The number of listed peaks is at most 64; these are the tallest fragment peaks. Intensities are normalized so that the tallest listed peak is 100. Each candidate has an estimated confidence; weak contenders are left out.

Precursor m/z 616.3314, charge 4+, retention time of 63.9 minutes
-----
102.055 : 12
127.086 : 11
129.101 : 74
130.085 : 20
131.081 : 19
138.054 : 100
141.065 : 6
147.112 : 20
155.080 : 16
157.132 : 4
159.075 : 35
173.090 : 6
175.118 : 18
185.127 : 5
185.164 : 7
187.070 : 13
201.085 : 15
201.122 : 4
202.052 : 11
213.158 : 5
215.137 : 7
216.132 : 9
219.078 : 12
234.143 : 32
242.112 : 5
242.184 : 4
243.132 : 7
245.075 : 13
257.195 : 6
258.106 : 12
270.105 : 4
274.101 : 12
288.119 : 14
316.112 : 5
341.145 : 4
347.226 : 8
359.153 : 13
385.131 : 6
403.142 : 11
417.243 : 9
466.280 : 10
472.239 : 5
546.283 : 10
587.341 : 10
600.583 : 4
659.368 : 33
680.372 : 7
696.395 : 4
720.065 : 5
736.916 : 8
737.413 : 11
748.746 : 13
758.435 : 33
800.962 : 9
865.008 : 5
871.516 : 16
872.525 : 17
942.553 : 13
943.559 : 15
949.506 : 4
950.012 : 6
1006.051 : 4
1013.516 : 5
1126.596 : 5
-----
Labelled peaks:
102.055 → immonium E
129.101 → y1-H2O
130.085 → y1-NH3
147.112 → y1
155.080 → b2-CH4SO
216.132 → y2-H2O
219.078 → b2
234.143 → y2
242.112 → b3-CH4SO
347.226 → y3
466.280 → y8 2+
587.341 → y10 2+
680.372 → y12 2+
736.916 → y13 2+
737.413 → y13 2+ iso1
748.746 → y20 3+
800.962 → y14 2+
865.008 → y15 2+
Interpretation: AM[+15.9949]SADEIKKLADLESREVLLSK
How sure: good, 90%
Modifications: oxidation on M2 | Molecular formula: C105H184N28O37S | Bond coverage: 10 of 21 | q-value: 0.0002 | Measured neutral mass: 2461.296 Da | Stretches of unproven order: A1-M2, S3-I7, A11-D12, L13-E14, S15-L19
Another precursor seems to contribute: TGEALVIELER [z=2] - b2 159.075, y1 175.118, b3 288.119, b4 359.153, y3 417.243, b5 472.239, y4 546.283, y5 659.368, y6 758.435, y7 871.516, y8 942.553

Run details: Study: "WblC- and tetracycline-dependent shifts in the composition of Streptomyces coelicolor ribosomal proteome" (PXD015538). Species: Streptomyces coelicolor A3(2). Recorded for this sample: strain: A3(2); material: 70S ribosome fraction; genotype: wild type; treatment: untreated. The proteins had been digested by trypsin. Which instrument and fragmentation? Q Exactive and HCD.